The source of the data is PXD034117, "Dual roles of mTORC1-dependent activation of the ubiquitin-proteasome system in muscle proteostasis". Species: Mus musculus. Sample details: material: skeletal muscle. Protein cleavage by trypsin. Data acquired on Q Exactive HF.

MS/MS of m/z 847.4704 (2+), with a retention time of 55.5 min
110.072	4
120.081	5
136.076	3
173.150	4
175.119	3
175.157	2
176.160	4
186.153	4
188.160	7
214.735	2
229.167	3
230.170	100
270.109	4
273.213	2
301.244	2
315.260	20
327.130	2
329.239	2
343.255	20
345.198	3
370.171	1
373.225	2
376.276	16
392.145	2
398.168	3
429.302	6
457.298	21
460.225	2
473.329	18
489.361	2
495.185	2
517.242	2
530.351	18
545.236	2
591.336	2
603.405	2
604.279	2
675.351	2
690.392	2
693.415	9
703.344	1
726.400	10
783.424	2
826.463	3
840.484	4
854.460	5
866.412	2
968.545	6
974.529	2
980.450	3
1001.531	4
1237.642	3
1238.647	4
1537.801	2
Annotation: {"376.28": "y1", "473.33": "y2", "530.35": "y3", "693.42": "y4", "840.48": "y5", "968.55": "y7", "1237.64": "y10", "343.26": "b1", "457.30": "b2", "726.40": "b5", "783.42": "b6", "854.46": "b7", "1001.53": "b8", "315.26": "a1", "429.30": "a2", "826.46": "a7", "270.11": "internal-PGD", "327.13": "internal-PGDG", "398.17": "internal-PGDGA", "545.24": "internal-PGDGAF", "120.08": "imm(F)", "136.08": "imm(Y)", "230.17": "tag ion", "1238.65": "y10 iso1"}
Assignment: [+229.1629]-INPGDGAFYGPK[+229.1629] (confidence 0.50); else [+229.1629]-LNPGDGAFYGPK[+229.1629] (confidence 0.50)
The sequence fits with Ile and with Leu.
Neutral mass: 1692.926 Da
Probable co-eluting peptide: [+229.1629]-DDSGVYNINLK[+229.1629], charge 2, m/z 848.47; its peaks: b2 460.23, y2 489.36, y3 603.41, b4 604.28, b5 703.34, b6 866.41, b7 980.45